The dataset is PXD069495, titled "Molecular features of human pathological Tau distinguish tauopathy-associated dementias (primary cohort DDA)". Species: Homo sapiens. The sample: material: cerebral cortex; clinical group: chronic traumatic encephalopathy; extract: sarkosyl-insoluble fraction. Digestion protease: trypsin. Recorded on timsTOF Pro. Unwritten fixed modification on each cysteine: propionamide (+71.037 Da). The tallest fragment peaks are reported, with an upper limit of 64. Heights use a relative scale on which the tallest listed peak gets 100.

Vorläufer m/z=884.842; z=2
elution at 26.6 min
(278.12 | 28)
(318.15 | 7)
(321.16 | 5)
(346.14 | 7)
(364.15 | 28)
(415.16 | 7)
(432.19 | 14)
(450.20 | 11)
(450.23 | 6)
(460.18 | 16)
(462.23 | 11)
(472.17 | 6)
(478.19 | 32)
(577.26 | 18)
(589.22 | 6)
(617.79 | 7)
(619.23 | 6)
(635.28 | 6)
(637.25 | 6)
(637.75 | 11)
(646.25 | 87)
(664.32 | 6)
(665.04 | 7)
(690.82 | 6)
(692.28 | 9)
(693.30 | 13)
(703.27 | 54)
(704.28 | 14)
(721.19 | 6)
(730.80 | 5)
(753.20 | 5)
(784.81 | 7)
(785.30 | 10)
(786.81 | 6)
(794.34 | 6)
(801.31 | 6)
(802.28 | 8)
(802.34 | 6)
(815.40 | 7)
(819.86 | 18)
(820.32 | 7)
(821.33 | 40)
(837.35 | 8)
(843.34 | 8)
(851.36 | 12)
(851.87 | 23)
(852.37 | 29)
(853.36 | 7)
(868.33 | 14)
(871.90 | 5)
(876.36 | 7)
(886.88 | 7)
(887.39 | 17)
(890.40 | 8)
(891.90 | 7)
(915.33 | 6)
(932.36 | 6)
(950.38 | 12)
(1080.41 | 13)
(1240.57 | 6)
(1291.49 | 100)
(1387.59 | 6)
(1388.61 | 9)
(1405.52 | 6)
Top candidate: EAYNPDEEEDDAESR - 99%
Elemental formula: C70H101N19O35; Cleavages seen: 9 of 14; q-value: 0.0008; Organism: Homo sapiens; Precursor neutral mass: 1767.669 Da; Cleavage: one end was not made by the enzyme; Residues the ladder does not order: P5-E7, A12-R15
Fragment annotation: [(278.12, "int. YN"), (346.14, "b3-H2O"), (364.15, "b3"), (450.20, "a4"), (460.18, "b4-H2O"), (462.23, "y4"), (478.19, "b4"), (577.26, "y5"), (637.25, "y11-H2O²⁺"), (646.25, "y11²⁺"), (692.28, "y6"), (703.27, "y12²⁺"), (784.81, "y13²⁺"), (785.30, "y13²⁺ isotope"), (801.31, "b7-H2O"), (802.28, "b7-NH3"), (820.32, "y14²⁺"), (821.33, "y7"), (932.36, "y8-H2O"), (950.38, "y8"), (1291.49, "y11"), (1405.52, "y12")]